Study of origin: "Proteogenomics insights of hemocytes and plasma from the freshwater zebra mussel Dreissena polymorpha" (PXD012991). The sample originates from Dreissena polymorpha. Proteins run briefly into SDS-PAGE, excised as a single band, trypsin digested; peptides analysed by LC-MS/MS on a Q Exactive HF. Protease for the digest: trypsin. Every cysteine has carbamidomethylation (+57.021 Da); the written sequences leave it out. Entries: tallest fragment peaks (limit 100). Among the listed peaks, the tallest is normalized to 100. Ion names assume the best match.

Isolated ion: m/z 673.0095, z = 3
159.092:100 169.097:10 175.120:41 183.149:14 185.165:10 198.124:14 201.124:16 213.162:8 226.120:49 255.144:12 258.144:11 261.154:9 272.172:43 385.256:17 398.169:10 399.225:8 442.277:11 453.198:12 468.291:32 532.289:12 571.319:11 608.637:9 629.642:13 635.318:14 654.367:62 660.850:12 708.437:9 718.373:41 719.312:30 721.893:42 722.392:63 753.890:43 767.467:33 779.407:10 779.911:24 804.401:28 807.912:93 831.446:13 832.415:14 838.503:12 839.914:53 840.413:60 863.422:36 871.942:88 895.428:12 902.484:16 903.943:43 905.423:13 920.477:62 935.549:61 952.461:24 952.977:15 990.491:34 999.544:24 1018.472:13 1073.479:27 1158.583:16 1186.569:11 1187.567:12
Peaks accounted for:
159.092: W immonium
175.120: y1
183.149: a2
255.144: y2-NH3
272.172: y2
385.256: y3
468.291: y4-CH4SO
532.289: y4
635.318: y15^3
718.373: y5
719.312: b6
807.912: y13-CH4SO^2
831.446: y6
839.914: y13^2
840.413: y13^2 13C
871.942: y14-CH4SO^2
895.428: y14-NH3^2
902.484: y7
903.943: y14^2
935.549: y8-CH4SO
952.461: y15^2
999.544: y8
1018.472: b8
1186.569: b10
1187.567: b10 13C
Candidates, best first:
- IPQGDWIWPAIWM[Oxidation]LPR, carrying a sodium ion in place of a proton (+21.982 Da) at an undetermined site (90%)
From protein: GH16 domain-containing protein (DPMN_188878, A0A9D4DRI8)
Protein positions: 268-283
Protein's organism: Dreissena polymorpha
Observed mass: 2016.007 Da